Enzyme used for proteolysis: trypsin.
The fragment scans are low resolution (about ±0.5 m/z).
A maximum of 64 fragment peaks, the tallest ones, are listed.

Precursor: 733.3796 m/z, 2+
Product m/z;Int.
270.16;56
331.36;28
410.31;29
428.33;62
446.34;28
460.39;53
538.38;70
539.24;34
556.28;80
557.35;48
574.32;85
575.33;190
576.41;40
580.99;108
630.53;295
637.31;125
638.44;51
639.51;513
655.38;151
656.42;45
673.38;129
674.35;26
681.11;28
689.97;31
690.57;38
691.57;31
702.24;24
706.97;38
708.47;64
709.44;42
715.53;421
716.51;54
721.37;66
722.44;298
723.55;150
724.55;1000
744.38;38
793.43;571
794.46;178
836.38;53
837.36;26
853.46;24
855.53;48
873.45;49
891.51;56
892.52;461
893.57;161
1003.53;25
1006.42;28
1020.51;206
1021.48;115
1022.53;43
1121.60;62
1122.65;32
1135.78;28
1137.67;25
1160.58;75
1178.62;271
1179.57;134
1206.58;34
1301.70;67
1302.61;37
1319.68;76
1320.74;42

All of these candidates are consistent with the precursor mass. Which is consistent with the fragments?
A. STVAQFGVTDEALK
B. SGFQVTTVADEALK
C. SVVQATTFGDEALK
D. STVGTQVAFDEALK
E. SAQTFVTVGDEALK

STVGTQVAFDEALK, option D. Matched b and y ions per candidate: 12 for A, 10 for B, 9 for C, 20 for D and 10 for E.

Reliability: very high, 99%
Assigned peaks:
270.16  b3-H2O
331.36  y3
428.33  b5-H2O
446.34  b5
460.39  y4
556.28  b6-H2O
574.32  b6
575.33  y5
576.41  y5 M+1
580.99  y11-H2O 2+
630.53  y12-H2O 2+
639.51  y12 2+
655.38  b7-H2O
673.38  b7
674.35  b7 M+1
689.97  y13 2+
722.44  y6
723.55  y6 M+1
724.55  parent-H2O 2+
744.38  b8
793.43  y7
794.46  y7 M+1
873.45  b9-H2O
891.51  b9
892.52  y8
893.57  y8 M+1
1003.53  y9-NH3
1006.42  b10
1020.51  y9
1021.48  y9 M+1
1121.60  y10
1122.65  y10 M+1
1160.58  y11-H2O
1178.62  y11
1179.57  y11 M+1
1206.58  b12
1301.70  b13-H2O
1319.68  b13
1320.74  b13 M+1